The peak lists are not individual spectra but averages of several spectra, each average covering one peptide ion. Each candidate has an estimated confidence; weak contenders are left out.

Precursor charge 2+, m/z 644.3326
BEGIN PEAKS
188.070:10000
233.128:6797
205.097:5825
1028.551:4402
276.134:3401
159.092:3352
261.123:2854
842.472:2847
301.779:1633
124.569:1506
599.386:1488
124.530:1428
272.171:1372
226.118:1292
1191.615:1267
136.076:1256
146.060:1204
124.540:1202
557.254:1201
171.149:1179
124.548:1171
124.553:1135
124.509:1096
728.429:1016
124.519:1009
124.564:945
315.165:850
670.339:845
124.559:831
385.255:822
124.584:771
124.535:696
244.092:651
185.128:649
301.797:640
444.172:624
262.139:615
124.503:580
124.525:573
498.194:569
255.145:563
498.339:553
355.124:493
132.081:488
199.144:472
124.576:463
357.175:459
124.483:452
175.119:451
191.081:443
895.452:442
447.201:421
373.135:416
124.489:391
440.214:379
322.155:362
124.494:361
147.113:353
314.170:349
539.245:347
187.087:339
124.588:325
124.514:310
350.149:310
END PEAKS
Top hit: LAEQDIVGSVAW - 99%
Theoretical neutral mass: 1286.6507 Da
Explained intensity: 24%
Bond coverage: 6 of 11
Source protein: Argininosuccinate lyase (argH, P11447)
Taxon: Escherichia coli
Residues the ladder does not order: L1-A2, Q4-D5, V7-V10
Peak annotations:
BEGIN PEAKS
188.070:10000 <n/a>
233.128:6797 <n/a>
205.097:5825 <y1>
1028.551:4402 <n/a>
276.134:3401 <y2>
159.092:3352 <imm(W)>
261.123:2854 <n/a>
842.472:2847 <n/a>
301.779:1633 <n/a>
124.569:1506 <n/a>
599.386:1488 <n/a>
124.530:1428 <n/a>
272.171:1372 <n/a>
226.118:1292 <n/a>
1191.615:1267 <n/a>
136.076:1256 <n/a>
146.060:1204 <n/a>
124.540:1202 <n/a>
557.254:1201 <b5>
171.149:1179 <n/a>
124.548:1171 <n/a>
124.553:1135 <n/a>
124.509:1096 <n/a>
728.429:1016 <n/a>
124.519:1009 <n/a>
124.564:945 <n/a>
315.165:850 <int(GSVA)>
670.339:845 <b6>
124.559:831 <n/a>
385.255:822 <n/a>
124.584:771 <n/a>
124.535:696 <n/a>
244.092:651 <n/a>
185.128:649 <b2>
301.797:640 <n/a>
444.172:624 <int(AEQD)>
262.139:615 <n/a>
124.503:580 <n/a>
124.525:573 <n/a>
498.194:569 <n/a>
255.145:563 <n/a>
498.339:553 <n/a>
355.124:493 <int(EQD-H2O)>
132.081:488 <n/a>
199.144:472 <n/a>
124.576:463 <n/a>
357.175:459 <int(QDI)>
124.483:452 <n/a>
175.119:451 <n/a>
191.081:443 <n/a>
895.452:442 <b9-H2O>
447.201:421 <n/a>
373.135:416 <int(EQD)>
124.489:391 <n/a>
440.214:379 <n/a>
322.155:362 <n/a>
124.494:361 <n/a>
147.113:353 <n/a>
314.170:349 <b3>
539.245:347 <b5-H2O>
187.087:339 <y1-H2O>
124.588:325 <n/a>
124.514:310 <n/a>
350.149:310 <n/a>
END PEAKS

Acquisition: This one is from Escherichia coli. The method of fragmentation was HCD.